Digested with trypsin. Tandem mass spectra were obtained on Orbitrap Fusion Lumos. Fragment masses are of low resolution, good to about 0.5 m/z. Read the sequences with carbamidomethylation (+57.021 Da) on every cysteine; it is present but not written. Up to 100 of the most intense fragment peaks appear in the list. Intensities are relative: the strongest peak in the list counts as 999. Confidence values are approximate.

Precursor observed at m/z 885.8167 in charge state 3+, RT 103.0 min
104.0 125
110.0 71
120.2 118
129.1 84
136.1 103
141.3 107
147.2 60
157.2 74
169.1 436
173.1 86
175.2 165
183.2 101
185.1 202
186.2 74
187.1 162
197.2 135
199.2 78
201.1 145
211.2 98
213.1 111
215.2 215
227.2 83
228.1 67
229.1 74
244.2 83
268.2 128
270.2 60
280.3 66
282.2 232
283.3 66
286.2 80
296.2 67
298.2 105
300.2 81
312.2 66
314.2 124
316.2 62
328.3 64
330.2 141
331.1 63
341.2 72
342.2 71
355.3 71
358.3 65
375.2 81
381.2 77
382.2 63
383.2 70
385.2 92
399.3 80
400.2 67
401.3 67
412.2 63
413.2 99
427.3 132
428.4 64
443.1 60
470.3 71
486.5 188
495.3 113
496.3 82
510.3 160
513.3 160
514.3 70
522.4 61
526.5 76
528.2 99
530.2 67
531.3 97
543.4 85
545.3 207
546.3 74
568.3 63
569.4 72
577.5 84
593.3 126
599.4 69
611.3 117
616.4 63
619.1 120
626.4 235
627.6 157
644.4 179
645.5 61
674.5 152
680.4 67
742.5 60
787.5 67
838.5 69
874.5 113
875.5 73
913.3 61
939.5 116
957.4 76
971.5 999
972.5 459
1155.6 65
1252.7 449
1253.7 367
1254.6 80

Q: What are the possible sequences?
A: ITASGTLPDTLTTMPALPSLEGLTVR (0.99)

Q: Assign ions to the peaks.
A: [(971.5, "y9"), (972.5, "y9 13C"), (1252.7, "y12"), (1253.7, "y12 13C"), (626.4, "b7-H2O"), (215.2, "b2"), (545.3, "y5"), (486.5, "y9++"), (644.4, "b7"), (175.2, "y1"), (187.1, "a2 or b4++"), (513.3, "b6-H2O"), (674.5, "y6"), (197.2, "b2-H2O"), (268.2, "b3-H2O"), (104.0, "M immonium"), (939.5, "b10-H2O"), (874.5, "y8"), (531.3, "b6"), (375.2, "y3"), (286.2, "b3"), (957.4, "b10"), (546.3, "y5 13C"), (157.2, "y1-H2O"), (875.5, "y8 13C"), (355.3, "b4-H2O"), (470.3, "y4-H2O"), (514.3, "b6-H2O 13C"), (838.5, "b9-H2O"), (787.5, "y7"), (1155.6, "y11"), (358.3, "y3-NH3"), (412.2, "b5-H2O"), (645.5, "b7 13C")]

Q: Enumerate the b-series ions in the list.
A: b2, b3, b6, b7 and b10.

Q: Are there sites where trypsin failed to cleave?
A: No site was missed.

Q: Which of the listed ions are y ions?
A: y1, y3, y5, y6, y7, y8, y9, y11 and y12.

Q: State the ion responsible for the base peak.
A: The peak at m/z 971.5 is the ion y9, which here means the last 9 residues (PSLEGLTVR), charge 1+.